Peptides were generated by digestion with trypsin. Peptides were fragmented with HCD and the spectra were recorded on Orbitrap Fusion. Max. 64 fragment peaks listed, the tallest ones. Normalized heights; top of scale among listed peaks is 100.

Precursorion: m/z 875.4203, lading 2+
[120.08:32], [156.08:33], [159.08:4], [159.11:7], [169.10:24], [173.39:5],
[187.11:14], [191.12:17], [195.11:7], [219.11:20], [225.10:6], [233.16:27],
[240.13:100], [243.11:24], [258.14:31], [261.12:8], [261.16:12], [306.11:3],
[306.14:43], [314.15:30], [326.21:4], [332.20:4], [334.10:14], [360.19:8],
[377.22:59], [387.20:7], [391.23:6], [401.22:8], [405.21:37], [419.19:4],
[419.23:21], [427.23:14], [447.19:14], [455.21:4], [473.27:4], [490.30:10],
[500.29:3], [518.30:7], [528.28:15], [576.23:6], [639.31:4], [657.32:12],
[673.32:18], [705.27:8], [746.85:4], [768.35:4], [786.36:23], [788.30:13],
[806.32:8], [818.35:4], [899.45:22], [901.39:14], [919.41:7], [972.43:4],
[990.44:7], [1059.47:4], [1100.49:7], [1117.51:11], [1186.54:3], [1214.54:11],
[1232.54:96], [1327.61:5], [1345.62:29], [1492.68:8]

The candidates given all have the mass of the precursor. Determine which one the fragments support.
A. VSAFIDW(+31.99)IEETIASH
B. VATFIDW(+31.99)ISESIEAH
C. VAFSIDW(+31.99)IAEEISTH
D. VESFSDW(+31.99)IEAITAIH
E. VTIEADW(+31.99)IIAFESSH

A, VSAFIDW(+31.99)IEETIASH.

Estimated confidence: fairly high, 90%
Peak identities: {"120.08": "Imm-F", "156.08": "y1", "159.08": "int(SA)", "159.11": "a2", "169.10": "b2-18", "187.11": "b2", "191.12": "int(AF-28)", "219.11": "int(AF)", "225.10": "y2-18", "233.16": "int(FI-28)", "240.13": "b3-18", "243.11": "y2", "258.14": "b3", "261.16": "int(FI)", "306.11": "int(DW(+31.99)-28)", "306.14": "int(SAF)", "314.15": "y3", "332.20": "int(AFI)", "334.10": "int(DW(+31.99))", "377.22": "a4", "387.20": "b4-18", "405.21": "b4", "419.23": "int(SAFI)", "427.23": "y4", "447.19": "int(IDW(+31.99))", "490.30": "a5", "500.29": "b5-18", "518.30": "b5", "528.28": "y5", "576.23": "int(DW(+31.99)IE)", "639.31": "y6-18", "657.32": "y6", "673.32": "y11^2", "746.85": "y12^2", "768.35": "y7-18", "786.36": "y7", "899.45": "y8", "1117.51": "y9", "1214.54": "y10-18", "1232.54": "y10", "1327.61": "y11-18", "1345.62": "y11", "1492.68": "y12"}